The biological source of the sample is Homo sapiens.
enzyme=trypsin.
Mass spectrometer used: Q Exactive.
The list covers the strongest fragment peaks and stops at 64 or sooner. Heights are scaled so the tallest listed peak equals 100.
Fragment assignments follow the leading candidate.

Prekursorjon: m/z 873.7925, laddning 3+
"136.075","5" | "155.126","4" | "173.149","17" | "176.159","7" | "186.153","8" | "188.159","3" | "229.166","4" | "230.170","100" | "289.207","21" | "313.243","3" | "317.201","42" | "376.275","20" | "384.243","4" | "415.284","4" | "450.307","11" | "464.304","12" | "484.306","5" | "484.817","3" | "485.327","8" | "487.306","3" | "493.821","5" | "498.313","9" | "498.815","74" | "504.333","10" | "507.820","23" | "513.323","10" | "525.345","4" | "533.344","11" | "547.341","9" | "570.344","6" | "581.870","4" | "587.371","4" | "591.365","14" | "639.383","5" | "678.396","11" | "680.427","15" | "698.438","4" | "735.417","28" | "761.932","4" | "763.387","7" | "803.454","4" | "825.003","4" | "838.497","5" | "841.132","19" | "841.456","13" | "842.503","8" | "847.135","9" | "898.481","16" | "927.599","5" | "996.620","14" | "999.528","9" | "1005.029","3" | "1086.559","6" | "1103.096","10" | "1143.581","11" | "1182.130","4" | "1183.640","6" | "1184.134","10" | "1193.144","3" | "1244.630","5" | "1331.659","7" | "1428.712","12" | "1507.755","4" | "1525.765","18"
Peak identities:
- y1, 376.275
- y2, 504.333
- y3, 591.365
- y4, 678.396
- y5, 735.417
- y6, 898.481
- y7, 999.528
- y8, 1086.559
- y9, 1143.581
- y10, 1244.630
- y11, 1331.659
- y12, 1428.712
- y13, 1525.765
- y13++, 763.387
- b1, 317.201
- b3, 513.323
- b4, 570.344
- b5, 927.599
- b5++, 464.304
- y2-NH3, 487.306
- y13-H2O, 1507.755
- y16-H3PO4++, 1005.029
- y18-H3PO4++, 1103.096
- b6-H3PO4, 996.620
- b6-H3PO4++, 498.815
- b7-H3PO4++, 547.341
- b9-H3PO4++, 639.383
- b12-H3PO4++, 761.932
- a1, 289.207
- a3, 485.327
- precursor-H3PO4+++, 841.132
- int. GK[TMT6plex], 415.284
- immonium Y, 136.075
- whole tag, 230.170
Possible sequences:
1. [TMT6plex]-SPVGK[TMT6plex]S[Phospho]PPSTGSTYGSSQK[TMT6plex]	99%
Modified residues: a TMT 6/10/11-plex tag on the N-terminus, a TMT 6/10/11-plex tag on K5, phosphorylation on S6 and a TMT 6/10/11-plex tag on K19 | Elemental formula: C102[13C]12H187N25[15N]3O39P | Matched intensity: 71% | Precursor neutral mass: 2618.356 Da | Residues the ladder does not order: P2-V3